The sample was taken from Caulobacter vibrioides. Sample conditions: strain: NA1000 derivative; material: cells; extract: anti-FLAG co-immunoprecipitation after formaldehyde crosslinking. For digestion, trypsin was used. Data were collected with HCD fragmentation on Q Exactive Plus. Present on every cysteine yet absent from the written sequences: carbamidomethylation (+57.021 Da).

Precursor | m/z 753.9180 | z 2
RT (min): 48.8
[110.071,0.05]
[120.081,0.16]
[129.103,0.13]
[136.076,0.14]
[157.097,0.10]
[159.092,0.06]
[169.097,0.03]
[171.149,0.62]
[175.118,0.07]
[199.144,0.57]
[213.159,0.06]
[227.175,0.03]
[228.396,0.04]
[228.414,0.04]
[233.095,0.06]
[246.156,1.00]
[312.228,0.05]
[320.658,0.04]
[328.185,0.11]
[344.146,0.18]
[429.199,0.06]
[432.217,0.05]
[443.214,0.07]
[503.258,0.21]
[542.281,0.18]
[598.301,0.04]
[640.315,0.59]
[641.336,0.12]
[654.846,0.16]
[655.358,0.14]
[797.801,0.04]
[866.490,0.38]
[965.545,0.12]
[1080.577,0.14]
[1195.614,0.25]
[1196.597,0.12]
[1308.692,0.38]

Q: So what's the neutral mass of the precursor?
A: 1505.821 Da, the result of (m/z minus 1.00728) times 2.

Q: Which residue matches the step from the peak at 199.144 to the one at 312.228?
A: The peaks are 113.084 apart, matching leucine or isoleucine (L/I) with residue mass 113.084.

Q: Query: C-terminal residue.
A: Arginine, i.e. R.

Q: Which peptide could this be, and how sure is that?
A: VVLDDVLLHAADAR
Conf.: 99%
Competing matches: none

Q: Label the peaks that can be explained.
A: 110.071: imm H, 171.149: a2, 175.118: y1, 199.144: b2, 213.159: int. VL, 227.175: int. LL, 246.156: y2, 312.228: b3, 328.185: int. VLD, 344.146: int. LDD, 432.217: y4, 443.214: int. VLDD, 503.258: y5, 542.281: b5, 598.301: y11 2+, 640.315: y6, 654.846: y12 2+, 866.490: y8, 965.545: y9, 1080.577: y10, 1195.614: y11, 1308.692: y12